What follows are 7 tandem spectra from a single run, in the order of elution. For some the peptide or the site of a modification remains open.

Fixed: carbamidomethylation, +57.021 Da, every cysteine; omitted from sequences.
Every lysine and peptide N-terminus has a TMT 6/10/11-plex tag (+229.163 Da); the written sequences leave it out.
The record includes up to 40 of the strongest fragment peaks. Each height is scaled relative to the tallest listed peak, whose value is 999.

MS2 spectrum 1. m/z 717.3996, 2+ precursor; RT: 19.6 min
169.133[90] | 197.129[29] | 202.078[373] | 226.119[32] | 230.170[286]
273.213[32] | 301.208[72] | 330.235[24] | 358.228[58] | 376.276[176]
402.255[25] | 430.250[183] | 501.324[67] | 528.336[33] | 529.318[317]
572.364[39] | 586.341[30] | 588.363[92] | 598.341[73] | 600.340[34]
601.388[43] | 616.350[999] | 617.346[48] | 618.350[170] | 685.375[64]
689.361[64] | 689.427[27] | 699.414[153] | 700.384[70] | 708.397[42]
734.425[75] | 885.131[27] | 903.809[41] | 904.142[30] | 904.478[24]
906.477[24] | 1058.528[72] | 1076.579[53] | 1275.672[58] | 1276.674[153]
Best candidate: QGLGDATADK, speculative, 30%
Annotated peaks: 230.170 tag ion; 330.235 a1+; 358.228 b1+; 376.276 y1+; 528.336 b3+; 700.384 b5+; 708.397 prec-H2O++; 734.425 y5+; 906.477 y7+; 1058.528 b9+; 1076.579 y9+

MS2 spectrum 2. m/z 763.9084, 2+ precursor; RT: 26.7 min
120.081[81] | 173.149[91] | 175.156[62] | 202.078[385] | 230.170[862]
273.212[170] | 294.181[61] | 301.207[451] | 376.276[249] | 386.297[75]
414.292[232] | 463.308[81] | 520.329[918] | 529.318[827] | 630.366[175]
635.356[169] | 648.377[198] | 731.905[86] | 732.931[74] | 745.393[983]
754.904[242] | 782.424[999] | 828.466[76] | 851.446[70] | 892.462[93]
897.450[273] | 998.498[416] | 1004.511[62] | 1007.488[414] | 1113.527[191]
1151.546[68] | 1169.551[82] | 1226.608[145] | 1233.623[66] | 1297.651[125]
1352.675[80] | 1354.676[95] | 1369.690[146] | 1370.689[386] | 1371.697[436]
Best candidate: ALDTN[Deamidated]FDGSK, firm, 99%
Calculated mass: 1525.8030 Da; Backbone bonds with an ion: 9 of 9; Protein match: Catalase-peroxidase (katG, A0A411DK29)
Annotated peaks: 120.081 imm F; 230.170 tag ion; 273.212 a1+; 301.207 b1+; 376.276 y1+; 386.297 a2+; 414.292 b2+; 463.308 y2+; 520.329 y3+; 529.318 b3+; 630.366 b4+; 635.356 y4+; 745.393 b5+; 754.904 prec-H2O++; 782.424 y5+; 892.462 b6+; 897.450 y6+; 998.498 y7+; 1007.488 b7+; 1113.527 y8+; 1151.546 b9+; 1226.608 y9+

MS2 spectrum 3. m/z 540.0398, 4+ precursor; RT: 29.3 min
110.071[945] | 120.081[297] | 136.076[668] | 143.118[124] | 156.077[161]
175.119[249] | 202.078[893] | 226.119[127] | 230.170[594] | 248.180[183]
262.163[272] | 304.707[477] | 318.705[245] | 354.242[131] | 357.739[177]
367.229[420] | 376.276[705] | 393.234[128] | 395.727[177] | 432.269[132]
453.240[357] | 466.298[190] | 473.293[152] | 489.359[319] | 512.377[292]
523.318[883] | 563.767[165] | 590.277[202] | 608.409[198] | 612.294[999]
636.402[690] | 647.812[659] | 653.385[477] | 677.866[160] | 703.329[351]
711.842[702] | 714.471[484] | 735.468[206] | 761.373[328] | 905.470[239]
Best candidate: HVGIVQAPTAEMALQNAR plus a sodium ion in place of a proton (+21.982 Da), site not determined, good, 90%
Protein match: 1,2-phenylacetyl-CoA epoxidase subunit B (EU348_20030, A0A411DSN4)
Annotated peaks: 110.071 imm H; 175.119 y1+; 230.170 tag ion; 262.163 b3++; 318.705 b4++; 367.229 b1+; 432.269 b6++; 466.298 b2+; 523.318 b3+; 563.767 y10++; 608.409 a4+; 612.294 y11++; 636.402 b4+; 647.812 y12++; 677.866 b11++; 703.329 y13-NH3++; 711.842 y13++; 735.468 b5+; 761.373 y14++

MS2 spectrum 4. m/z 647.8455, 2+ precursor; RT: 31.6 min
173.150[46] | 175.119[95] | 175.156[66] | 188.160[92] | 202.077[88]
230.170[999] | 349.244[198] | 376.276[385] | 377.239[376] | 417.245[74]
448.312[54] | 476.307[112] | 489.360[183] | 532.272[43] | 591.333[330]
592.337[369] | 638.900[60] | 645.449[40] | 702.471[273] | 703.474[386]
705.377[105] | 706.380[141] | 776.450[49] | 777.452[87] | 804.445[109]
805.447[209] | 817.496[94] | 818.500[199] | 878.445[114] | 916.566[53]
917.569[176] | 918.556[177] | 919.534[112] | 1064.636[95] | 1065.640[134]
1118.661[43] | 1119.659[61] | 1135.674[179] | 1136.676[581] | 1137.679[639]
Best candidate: FGLTDDLER, fair, 65%
Annotated peaks: 175.119 y1+; 230.170 tag ion; 349.244 a1+; 377.239 b1+; 417.245 y3+; 532.272 y4+; 878.445 b6+

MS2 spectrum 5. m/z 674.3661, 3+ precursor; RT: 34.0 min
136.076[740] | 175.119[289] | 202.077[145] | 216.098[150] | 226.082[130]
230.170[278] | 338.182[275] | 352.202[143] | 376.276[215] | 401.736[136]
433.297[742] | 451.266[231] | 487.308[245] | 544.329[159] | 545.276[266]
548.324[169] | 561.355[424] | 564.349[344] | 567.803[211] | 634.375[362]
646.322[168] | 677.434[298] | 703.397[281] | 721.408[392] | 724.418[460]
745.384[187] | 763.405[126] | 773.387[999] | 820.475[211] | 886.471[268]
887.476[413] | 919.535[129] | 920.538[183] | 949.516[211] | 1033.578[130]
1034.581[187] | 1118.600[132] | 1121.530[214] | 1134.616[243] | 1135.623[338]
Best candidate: EGEEVITNNQLLIYR with an M+1 precursor, good, 85%
Calculated mass: 2019.0840 Da; Backbone bonds with an ion: 10 of 14
Annotated peaks: 136.076 imm Y; 175.119 y1+; 230.170 tag ion; 338.182 y2+; 451.266 y3+; 545.276 b3+; 564.349 y4+; 677.434 y5+; 773.387 b5+; 886.471 b6+; 887.476 b6+ isotope; 919.535 y7+; 920.538 y7+ isotope; 1033.578 y8+; 1034.581 y8+ isotope; 1134.616 y9+; 1135.623 y9+ isotope

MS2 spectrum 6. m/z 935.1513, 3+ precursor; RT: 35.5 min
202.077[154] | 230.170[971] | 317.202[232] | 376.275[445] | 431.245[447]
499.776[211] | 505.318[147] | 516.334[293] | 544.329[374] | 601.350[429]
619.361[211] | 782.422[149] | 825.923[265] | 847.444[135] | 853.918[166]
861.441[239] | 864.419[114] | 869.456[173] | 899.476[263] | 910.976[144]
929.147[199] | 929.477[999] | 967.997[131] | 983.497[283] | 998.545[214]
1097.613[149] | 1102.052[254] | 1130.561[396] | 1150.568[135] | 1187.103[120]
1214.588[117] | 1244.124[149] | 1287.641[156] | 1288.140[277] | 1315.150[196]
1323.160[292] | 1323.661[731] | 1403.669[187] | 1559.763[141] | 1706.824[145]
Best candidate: no peptide assigned

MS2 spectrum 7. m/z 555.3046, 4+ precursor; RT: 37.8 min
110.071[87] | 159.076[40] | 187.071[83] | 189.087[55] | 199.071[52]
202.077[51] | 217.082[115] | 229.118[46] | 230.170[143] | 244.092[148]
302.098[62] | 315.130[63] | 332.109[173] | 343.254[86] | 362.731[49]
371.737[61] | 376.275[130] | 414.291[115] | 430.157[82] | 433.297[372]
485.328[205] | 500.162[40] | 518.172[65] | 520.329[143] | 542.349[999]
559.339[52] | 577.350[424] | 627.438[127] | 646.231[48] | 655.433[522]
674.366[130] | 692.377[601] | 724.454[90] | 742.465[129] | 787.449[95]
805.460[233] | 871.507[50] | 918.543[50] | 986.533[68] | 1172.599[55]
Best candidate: not identified

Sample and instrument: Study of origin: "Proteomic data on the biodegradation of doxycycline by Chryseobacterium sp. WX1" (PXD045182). The material is from Chryseobacterium sp. P567. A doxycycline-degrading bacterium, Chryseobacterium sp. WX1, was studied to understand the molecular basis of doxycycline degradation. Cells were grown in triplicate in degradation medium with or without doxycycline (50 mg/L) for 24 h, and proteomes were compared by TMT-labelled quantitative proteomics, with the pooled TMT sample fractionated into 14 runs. The sample: strain: WX1; material: cells; time: 24 h; medium: doxycycline degradation medium. Digested with trypsin. Instrument: Orbitrap Exploris 480; fragmentation: HCD.